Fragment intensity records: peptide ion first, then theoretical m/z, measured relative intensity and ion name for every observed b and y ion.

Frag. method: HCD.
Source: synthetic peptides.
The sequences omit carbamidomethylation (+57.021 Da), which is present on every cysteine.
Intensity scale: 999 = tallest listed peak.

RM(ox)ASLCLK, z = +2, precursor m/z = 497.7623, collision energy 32
147.1128 = 999 "y1"; 231.6101 = 60 "b4(2+)"; 260.1969 = 569 "y2"; 288.1521 = 90 "b5(2+)"; 368.1674 = 70 "b6(2+)"
375.1809 = 30 "b3"; 420.2275 = 180 "y3"; 462.2129 = 190 "b4"; 533.3116 = 40 "y4"; 575.2970 = 879 "b5"
620.3436 = 40 "y5"; 691.3807 = 70 "y6"; 735.3276 = 849 "b6"; 838.4161 = 30 "y7"; 848.4117 = 330 "b7"

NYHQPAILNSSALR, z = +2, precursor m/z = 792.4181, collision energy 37
175.1190 = 150 "y1"; 415.1725 = 260 "b3"; 533.3042 = 30 "y5"; 543.2310 = 50 "b4"; 647.3471 = 30 "y6"
760.4312 = 90 "y7"; 873.5153 = 30 "y8"; 944.5524 = 30 "y9"; 1041.6051 = 999 "y10"; 1169.6637 = 150 "y11"
1306.7227 = 20 "y12"

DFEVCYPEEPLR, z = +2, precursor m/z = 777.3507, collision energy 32
175.1190 = 70 "y1"; 263.1026 = 639 "b2"; 370.7005 = 40 "y6(2+)"; 385.2558 = 280 "y3"; 392.1452 = 669 "b3"
452.2322 = 10 "y7(2+)"; 491.2137 = 110 "b4"; 514.2984 = 160 "y4"; 643.3409 = 40 "y5"; 651.2443 = 30 "b5"
740.3937 = 999 "y6"; 903.4570 = 470 "y7"; 1063.4877 = 769 "y8"; 1162.5562 = 270 "y9"; 1291.5988 = 70 "y10"

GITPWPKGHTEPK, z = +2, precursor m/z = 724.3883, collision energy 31
147.1128 = 280 "y1"; 171.1128 = 330 "b2"; 244.1656 = 909 "y2"; 272.1605 = 130 "b3"; 447.2456 = 60 "y8(2+)"
540.2853 = 80 "y9(2+)"; 588.8116 = 649 "y10(2+)"; 602.8091 = 60 "b11(2+)"; 611.3148 = 50 "y5"; 639.3355 = 370 "y11(2+)"
652.3453 = 200 "b6"; 668.3362 = 120 "y6"; 796.4312 = 60 "y7"; 893.4839 = 999 "y8"; 1079.5632 = 130 "y9"
1176.6160 = 559 "y10"; 1204.6110 = 270 "b11"; 1277.6637 = 50 "y11"

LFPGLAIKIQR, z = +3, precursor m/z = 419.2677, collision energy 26
261.1598 = 70 "b2"; 303.1775 = 10 "y2"; 364.7425 = 10 "y6(2+)"; 416.2616 = 30 "y3"; 421.2845 = 30 "y7(2+)"
449.7953 = 80 "y8(2+)"; 498.3217 = 999 "y9(2+)"; 544.3566 = 60 "y4"; 571.8558 = 50 "y10(2+)"; 657.4406 = 50 "y5"
728.4777 = 50 "y6"; 841.5618 = 10 "y7"; 898.5833 = 30 "y8"

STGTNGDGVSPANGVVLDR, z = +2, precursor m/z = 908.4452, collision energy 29
175.1190 = 100 "y1"; 189.0870 = 50 "b2"; 290.1459 = 80 "y2"; 403.2299 = 160 "y3"; 502.2984 = 160 "y4"
633.2474 = 70 "b7"; 658.3882 = 110 "y6"; 772.4312 = 80 "y7"; 789.3373 = 60 "b9"; 843.4683 = 40 "y8"
876.3694 = 70 "b10"; 940.5211 = 749 "y9"; 1027.5531 = 999 "y10"; 1126.6215 = 90 "y11"; 1183.6429 = 290 "y12"
1298.6699 = 80 "y13"; 1355.6914 = 200 "y14"; 1469.7343 = 70 "y15"

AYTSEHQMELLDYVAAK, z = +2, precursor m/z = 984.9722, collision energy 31
147.1128 = 460 "y1"; 218.1499 = 529 "y2"; 235.1077 = 250 "b2"; 289.1870 = 999 "y3"; 336.1554 = 150 "b3"
388.2554 = 350 "y4"; 539.2189 = 50 "b9(2+)"; 551.3188 = 519 "y5"; 595.7610 = 310 "b10(2+)"; 652.3030 = 130 "b11(2+)"
666.3457 = 220 "y6"; 689.2889 = 360 "b6"; 709.3608 = 500 "y12(2+)"; 709.8165 = 699 "b12(2+)"; 773.8821 = 40 "y13(2+)"
779.4298 = 190 "y7"; 791.3481 = 140 "b13(2+)"; 817.3475 = 559 "b7"; 840.8823 = 30 "b14(2+)"; 867.9220 = 320 "y15(2+)"
892.5139 = 150 "y8"; 948.3880 = 270 "b8"; 1021.5565 = 200 "y9"; 1077.4305 = 549 "b9"; 1152.5969 = 480 "y10"
1190.5146 = 470 "b10"; 1280.6555 = 280 "y11"; 1303.5988 = 260 "b11"; 1417.7144 = 170 "y12"; 1418.6256 = 649 "b12"
1581.6890 = 170 "b13"; 1680.7574 = 50 "b14"

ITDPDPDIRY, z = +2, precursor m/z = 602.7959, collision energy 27
182.0812 = 10 "y1"; 215.1390 = 260 "b2"; 330.1660 = 170 "b3"; 332.1767 = 40 "y5(2+)"; 338.1823 = 40 "y2"
389.6901 = 30 "y6(2+)"; 438.2165 = 450 "y7(2+)"; 451.2664 = 290 "y3"; 495.7300 = 240 "y8(2+)"; 542.2457 = 30 "b5"
546.2538 = 10 "y9(2+)"; 566.2933 = 30 "y4"; 663.3461 = 779 "y5"; 754.3254 = 10 "b7"; 778.3730 = 100 "y6"
875.4258 = 999 "y7"; 990.4527 = 509 "y8"; 1091.5004 = 220 "y9"

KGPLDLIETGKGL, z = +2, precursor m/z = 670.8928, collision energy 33
132.1019 = 48 "y1"; 186.1237 = 999 "b2"; 189.1234 = 119 "y2"; 317.2183 = 309 "y3"; 374.2398 = 190 "y4"
396.2605 = 95 "b4"; 475.2875 = 238 "y5"; 511.2875 = 238 "b5"; 576.8348 = 48 "b11(2+)"; 578.3346 = 95 "y11(2+)"
604.3301 = 167 "y6"; 605.3455 = 285 "b12(2+)"; 624.3715 = 214 "b6"; 717.4141 = 95 "y7"; 737.4556 = 238 "b7"
830.4982 = 71 "y8"; 866.4982 = 238 "b8"; 945.5251 = 71 "y9"; 967.5459 = 143 "b9"; 1024.5674 = 238 "b10"
1155.6620 = 24 "y11"; 1212.6835 = 71 "y12"

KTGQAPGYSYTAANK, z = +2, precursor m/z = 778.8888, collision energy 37
147.1128 = 287 "y1"; 230.1499 = 91 "b2"; 261.1557 = 560 "y2"; 332.1928 = 212 "y3"; 403.2299 = 272 "y4"
486.2671 = 348 "b5"; 504.2776 = 242 "y5"; 577.7775 = 76 "b11(2+)"; 667.3409 = 106 "y6"; 754.3730 = 257 "y7"
803.4046 = 242 "b8"; 890.4366 = 212 "b9"; 917.4363 = 91 "y8"; 974.4578 = 136 "y9"; 1053.5000 = 257 "b10"
1071.5105 = 999 "y10"; 1142.5476 = 257 "y11"; 1154.5476 = 121 "b11"; 1296.6219 = 61 "b13"; 1327.6277 = 106 "y13"
1428.6754 = 151 "y14"

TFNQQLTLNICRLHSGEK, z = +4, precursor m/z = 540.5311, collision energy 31
147.1128 = 120 "y1"; 249.1234 = 220 "b2"; 276.1554 = 20 "y2"; 333.1768 = 70 "y3"; 363.1663 = 50 "b3"
405.2084 = 30 "y10(3+)"; 413.7301 = 40 "y7(2+)"; 420.2089 = 210 "y4"; 442.9031 = 40 "y11(3+)"; 476.5856 = 50 "y12(3+)"
491.2249 = 130 "b4"; 493.7455 = 120 "y8(2+)"; 514.2803 = 10 "y13(3+)"; 550.2875 = 150 "y9(2+)"; 557.2678 = 60 "y5"
607.3090 = 699 "y10(2+)"; 619.2834 = 190 "b5"; 663.8510 = 529 "y11(2+)"; 670.3519 = 40 "y6"; 714.3748 = 999 "y12(2+)"
732.3675 = 50 "b6"; 745.3826 = 10 "b12(2+)"; 770.9169 = 400 "y13(2+)"; 826.4530 = 180 "y7"; 834.9462 = 200 "y14(2+)"
986.4836 = 40 "y8"; 1099.5677 = 20 "y9"; 1213.6106 = 20 "y10"

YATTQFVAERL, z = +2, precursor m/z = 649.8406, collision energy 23
235.1077 = 758 "b2"; 288.2030 = 198 "y2"; 336.1554 = 329 "b3"; 417.2456 = 220 "y3"; 431.7427 = 110 "y7(2+)"
437.2031 = 88 "b4"; 482.2665 = 77 "y8(2+)"; 488.2827 = 768 "y4"; 532.7904 = 395 "y9(2+)"; 565.2617 = 198 "b5"
568.3090 = 55 "y10(2+)"; 584.2933 = 263 "b10(2+)"; 587.3511 = 604 "y5"; 712.3301 = 99 "b6"; 734.4196 = 999 "y6"
811.3985 = 99 "b7"; 862.4781 = 582 "y7"; 882.4356 = 33 "b8"; 963.5258 = 505 "y8"; 1011.4782 = 33 "b9"
1064.5735 = 702 "y9"; 1135.6106 = 132 "y10"